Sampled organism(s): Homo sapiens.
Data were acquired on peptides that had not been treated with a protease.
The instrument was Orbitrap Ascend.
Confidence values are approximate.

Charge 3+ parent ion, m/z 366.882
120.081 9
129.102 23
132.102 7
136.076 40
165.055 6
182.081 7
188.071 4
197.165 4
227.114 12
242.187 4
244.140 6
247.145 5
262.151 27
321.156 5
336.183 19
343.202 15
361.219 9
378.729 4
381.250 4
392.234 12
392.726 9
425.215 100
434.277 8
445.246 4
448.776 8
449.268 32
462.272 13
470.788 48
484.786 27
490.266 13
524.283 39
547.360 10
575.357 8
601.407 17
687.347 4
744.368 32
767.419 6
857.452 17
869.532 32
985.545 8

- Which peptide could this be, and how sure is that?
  {"LKLGYVSRY": "99%"}

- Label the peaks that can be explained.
  182.081: y1+; 425.215: y3+; 524.283: y4+; 687.347: y5+; 744.368: y6+; 857.452: y7+; 985.545: y8+; 242.187: b2+; 575.357: b5+; 321.156: y2-NH3+; 547.360: a5+; 244.140: int. SR; 462.272: int. KLGY; 136.076: Y immonium

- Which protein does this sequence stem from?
  Eukaryotic translation initiation factor 3 subunit D (EIF3D, O15371), residues 447 to 455.